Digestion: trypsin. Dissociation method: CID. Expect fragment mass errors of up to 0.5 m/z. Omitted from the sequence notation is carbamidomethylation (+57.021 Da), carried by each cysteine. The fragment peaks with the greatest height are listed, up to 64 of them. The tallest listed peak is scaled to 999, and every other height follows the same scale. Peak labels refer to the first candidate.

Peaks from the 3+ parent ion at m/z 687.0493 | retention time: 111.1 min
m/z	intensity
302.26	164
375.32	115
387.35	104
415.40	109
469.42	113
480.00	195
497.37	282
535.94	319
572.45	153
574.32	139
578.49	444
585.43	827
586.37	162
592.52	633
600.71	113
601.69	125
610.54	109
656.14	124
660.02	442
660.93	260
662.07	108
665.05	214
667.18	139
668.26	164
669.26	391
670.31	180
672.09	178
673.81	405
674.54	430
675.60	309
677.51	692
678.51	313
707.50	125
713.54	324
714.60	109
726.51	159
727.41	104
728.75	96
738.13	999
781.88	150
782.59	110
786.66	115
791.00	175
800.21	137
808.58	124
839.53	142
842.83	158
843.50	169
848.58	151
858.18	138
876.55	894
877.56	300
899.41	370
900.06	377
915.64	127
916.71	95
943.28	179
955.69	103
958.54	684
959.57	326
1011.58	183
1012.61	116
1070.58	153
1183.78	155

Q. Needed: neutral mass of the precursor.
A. First m/z − 1.00728, then × 3: 2058.126 Da.

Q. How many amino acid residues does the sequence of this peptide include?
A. Its length is 18 residues.

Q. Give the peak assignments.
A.
- 738.13: b13^2
- 876.55: y7
- 585.43: y5
- 592.52: b11^2
- 673.81: b12^2
- 899.41: b16^2
- 713.54: y6
- 535.94: b10^2
- 877.56: y7 13C
- 497.37: b5
- 665.05: b12-18^2
- 943.28: b17^2 or y17-18^2
- 586.37: y5 13C
- 1183.78: b11
- 1070.58: b10
- 781.88: y13^2
- 707.50: b7
- 808.58: b8
- 786.66: b14^2
- 375.32: y3
- 469.42: b9-18^2 or a5
- 714.60: y6 13C
- 955.69: b9

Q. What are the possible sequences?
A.
1. RGVLAPLTM[+15.9949]DIYQPILSR (near certain)

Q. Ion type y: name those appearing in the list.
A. y3, y5, y6, y7 and y13.

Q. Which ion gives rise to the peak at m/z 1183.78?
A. m/z 1183.78 = b11; the first 11 residues (RGVLAPLTMDI), charge 1+.

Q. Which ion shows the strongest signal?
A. Assignment for m/z 738.13: b13^2, i.e. the first 13 residues (RGVLAPLTMDIYQ), charge 2+.

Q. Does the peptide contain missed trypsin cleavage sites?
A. Cleavage was missed after R1, for a total of 1.